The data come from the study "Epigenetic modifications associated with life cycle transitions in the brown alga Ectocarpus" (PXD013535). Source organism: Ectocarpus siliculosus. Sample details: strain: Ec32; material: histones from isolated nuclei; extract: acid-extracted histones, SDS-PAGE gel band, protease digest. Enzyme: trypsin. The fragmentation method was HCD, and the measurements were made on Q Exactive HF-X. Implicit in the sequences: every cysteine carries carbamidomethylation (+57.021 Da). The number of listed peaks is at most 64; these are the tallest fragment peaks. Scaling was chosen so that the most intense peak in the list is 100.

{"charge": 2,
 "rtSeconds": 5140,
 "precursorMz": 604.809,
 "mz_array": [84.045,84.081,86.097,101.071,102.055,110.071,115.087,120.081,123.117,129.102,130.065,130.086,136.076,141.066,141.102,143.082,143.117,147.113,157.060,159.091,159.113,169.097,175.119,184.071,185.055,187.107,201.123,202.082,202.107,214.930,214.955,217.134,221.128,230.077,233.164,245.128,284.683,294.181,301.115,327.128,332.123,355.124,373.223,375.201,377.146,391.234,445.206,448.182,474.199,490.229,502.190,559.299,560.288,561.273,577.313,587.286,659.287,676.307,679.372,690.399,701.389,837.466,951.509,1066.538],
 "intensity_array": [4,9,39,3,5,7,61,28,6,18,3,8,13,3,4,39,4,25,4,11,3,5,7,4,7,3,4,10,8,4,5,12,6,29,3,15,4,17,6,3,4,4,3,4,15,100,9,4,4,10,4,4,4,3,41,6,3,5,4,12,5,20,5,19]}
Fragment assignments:
y(3) 391.234
a(2) 115.087
y(4) 577.313
immonium L/I 86.097
b(2) 143.082
internal N[Deamidated]N 230.077
immonium F 120.081
y(1) 147.113
y(6) 837.466
y(8) 1066.538
y(1)-H2O 129.102
y(2) 294.181
internal N[Deamidated]NF 377.146
internal PF 245.128
y(5) 690.399
internal PF-CO 217.134
immonium W 159.091
internal N[Deamidated]N-CO 202.082
internal N[Deamidated]NFL 490.229
immonium K-NH3 84.081
y(1)-NH3 130.086
internal AN[Deamidated]N 301.115
y(7) 951.509
b(4)-NH3 355.124
y(4)-NH3 560.288
internal NFL 375.201
internal AN[Deamidated]NF 448.182
b(5)-NH3 502.190
y(3)-H2O 373.223
Assignment: AAN[Deamidated]NFLWPFK (very high, 98%)
Modified residues: deamidation on N3
Cleavages seen: 8 of 9
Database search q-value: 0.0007
Taxon: Ectocarpus siliculosus